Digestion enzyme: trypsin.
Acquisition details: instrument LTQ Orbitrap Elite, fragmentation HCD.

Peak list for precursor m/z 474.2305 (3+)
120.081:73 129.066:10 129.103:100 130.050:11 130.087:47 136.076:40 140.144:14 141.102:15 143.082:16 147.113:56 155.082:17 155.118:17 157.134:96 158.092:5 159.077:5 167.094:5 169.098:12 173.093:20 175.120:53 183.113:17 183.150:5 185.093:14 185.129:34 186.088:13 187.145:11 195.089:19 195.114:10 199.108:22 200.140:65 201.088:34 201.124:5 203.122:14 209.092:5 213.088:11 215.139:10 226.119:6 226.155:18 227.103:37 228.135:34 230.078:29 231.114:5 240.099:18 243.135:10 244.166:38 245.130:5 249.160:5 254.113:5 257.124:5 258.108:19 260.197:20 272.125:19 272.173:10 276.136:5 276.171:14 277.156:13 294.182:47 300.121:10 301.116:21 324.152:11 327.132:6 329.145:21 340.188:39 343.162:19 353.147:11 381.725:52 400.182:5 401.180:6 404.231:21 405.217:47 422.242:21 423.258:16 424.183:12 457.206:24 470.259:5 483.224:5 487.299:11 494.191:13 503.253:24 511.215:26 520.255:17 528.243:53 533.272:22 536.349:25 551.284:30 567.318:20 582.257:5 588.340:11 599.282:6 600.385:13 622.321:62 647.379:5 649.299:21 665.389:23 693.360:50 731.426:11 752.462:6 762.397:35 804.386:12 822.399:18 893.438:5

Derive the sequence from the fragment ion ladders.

The precursor sits at m/z 474.2305 with charge 3+, so the neutral mass is 1419.670 Da.

y ions in order from the C-terminus, measured from water plus a proton (19.018):
y1 147.113: +128.095 = K
y2 294.182: +147.069 = F
y3 422.242: +128.060 = Q
y4 551.284: +129.042 = E
y5 622.321: +71.037 = A
y6 693.360: +71.039 = A
y7 822.399: +129.039 = E
y8 893.438: +71.039 = A
Step from the final y ion to the whole peptide (MH+): 527.24 = a gap of unknown composition

The b ions, taken from the N-terminus, build up from a proton (1.007):
b2 228.135: +227.128 = a gap, perhaps A + R, or L/I + N, or Q + V
b3 343.162: +115.027 = D
b4 457.206: +114.044 = N
b5 528.243: +71.037 = A
b6 599.282: +71.039 = A

Combined: <227.128>DNAAEAAEQFK. These steps give only the mass of each gap.

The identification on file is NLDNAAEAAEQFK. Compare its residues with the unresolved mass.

The gap of 227.128 is NL, calculated 227.127.
Total: 1419.663 Da calculated, 1419.670 Da from the precursor.

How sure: high, 99%
Assigned peaks: 120.081 -> F immonium; 129.103 -> y1-H2O; 130.087 -> y1-NH3; 147.113 -> y1; 200.140 -> a2; 228.135 -> b2; 254.113 -> internal AAE-H2O; 257.124 -> internal NAA; 272.125 -> internal AAE; 276.171 -> y2-H2O; 277.156 -> y2-NH3; 294.182 -> y2; 301.116 -> internal DNA; 329.145 -> internal AEQ; 343.162 -> b3; 400.182 -> internal AAEQ; 404.231 -> y3-H2O; 405.217 -> y3-NH3; 422.242 -> y3; 457.206 -> b4; 511.215 -> b5-NH3; 528.243 -> b5; 533.272 -> y4-H2O; 551.284 -> y4; 582.257 -> b6-NH3; 599.282 -> b6; 622.321 -> y5; 693.360 -> y6; 804.386 -> y7-H2O; 822.399 -> y7; 893.438 -> y8